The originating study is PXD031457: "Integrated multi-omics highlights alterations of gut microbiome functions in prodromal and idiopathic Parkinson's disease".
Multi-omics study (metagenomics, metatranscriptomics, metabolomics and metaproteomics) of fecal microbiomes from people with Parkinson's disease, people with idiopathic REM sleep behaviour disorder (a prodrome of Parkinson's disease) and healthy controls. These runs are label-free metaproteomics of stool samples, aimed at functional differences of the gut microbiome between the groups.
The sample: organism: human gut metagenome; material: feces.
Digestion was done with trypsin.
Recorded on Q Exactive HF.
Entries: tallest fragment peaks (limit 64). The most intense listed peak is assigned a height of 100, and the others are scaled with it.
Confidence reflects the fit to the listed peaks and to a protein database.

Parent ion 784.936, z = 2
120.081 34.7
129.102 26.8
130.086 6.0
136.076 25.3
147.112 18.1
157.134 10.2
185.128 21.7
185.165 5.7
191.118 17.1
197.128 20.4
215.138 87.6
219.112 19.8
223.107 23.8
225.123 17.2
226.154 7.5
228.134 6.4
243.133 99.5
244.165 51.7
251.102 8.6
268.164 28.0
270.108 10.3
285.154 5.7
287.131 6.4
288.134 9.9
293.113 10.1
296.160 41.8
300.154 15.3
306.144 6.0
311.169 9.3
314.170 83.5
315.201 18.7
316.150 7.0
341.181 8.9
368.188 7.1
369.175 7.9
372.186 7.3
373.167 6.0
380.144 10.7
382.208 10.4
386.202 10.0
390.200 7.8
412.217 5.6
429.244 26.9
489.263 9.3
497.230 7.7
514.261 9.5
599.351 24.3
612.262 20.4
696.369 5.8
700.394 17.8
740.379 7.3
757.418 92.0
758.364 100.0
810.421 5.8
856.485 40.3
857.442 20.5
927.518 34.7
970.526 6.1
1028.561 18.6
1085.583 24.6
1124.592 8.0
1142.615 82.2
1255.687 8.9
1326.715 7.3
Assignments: {"147.11": "y1", "244.17": "y2", "315.20": "y3", "429.24": "y4", "599.35": "y6", "700.39": "y7", "757.42": "y8", "856.49": "y9", "927.52": "y10", "1028.56": "y11", "1085.58": "y12", "1142.62": "y13", "1255.69": "y14", "1326.72": "y15", "243.13": "b2", "314.17": "b3", "970.53": "b11", "129.10": "y1-18", "130.09": "y1-17", "226.15": "y2-18", "412.22": "y4-17", "1124.59": "y13-18", "225.12": "b2-18", "296.16": "b3-18", "215.14": "a2", "157.13": "internal LA-28", "185.13": "internal LA", "228.13": "internal LN", "285.15": "internal GLN", "287.13": "internal GGTA", "386.20": "internal TGLN"}
Best candidate: ELALGGTAVGTGLNAPK (99%)
Observed mass: 1567.857 Da | Stretches of unproven order: E1-L2, G12-L13